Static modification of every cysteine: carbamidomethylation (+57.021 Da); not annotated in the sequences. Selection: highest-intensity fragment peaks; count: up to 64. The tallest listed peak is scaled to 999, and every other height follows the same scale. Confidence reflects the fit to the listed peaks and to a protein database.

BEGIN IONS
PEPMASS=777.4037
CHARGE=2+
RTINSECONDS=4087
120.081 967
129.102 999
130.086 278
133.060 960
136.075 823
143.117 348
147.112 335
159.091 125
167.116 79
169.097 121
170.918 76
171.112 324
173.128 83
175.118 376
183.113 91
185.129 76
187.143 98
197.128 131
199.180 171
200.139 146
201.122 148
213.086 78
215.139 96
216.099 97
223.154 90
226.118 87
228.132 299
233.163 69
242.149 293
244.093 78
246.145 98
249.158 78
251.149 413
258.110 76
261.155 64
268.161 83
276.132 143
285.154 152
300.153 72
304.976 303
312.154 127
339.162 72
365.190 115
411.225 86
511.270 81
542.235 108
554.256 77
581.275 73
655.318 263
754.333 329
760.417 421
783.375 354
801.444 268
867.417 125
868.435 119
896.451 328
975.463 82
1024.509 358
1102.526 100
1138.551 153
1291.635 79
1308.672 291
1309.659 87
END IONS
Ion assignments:
133.060,y1
246.145,y2
276.132,b2
542.235,b4
655.318,b5
783.375,b6
896.451,b7
1024.509,b8
1138.551,b9
1308.672,b11
228.132,y2-H2O
285.154,y3-H2O
1291.635,b11-NH3
120.081,imm F
Best hit: FQEHLQLQNLGIN (near certain)
PTMs: none
Molecular formula: C69H108N20O21
Calculated mass: 1552.7998 Da
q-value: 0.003

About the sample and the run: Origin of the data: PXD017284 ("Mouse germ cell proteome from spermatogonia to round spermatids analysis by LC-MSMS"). Organism(s): Mus musculus. The sample: material: male germ cells; fraction: fraction 3. The proteins had been digested by trypsin. Mass spectrometer Q Exactive HF, fragmentation HCD.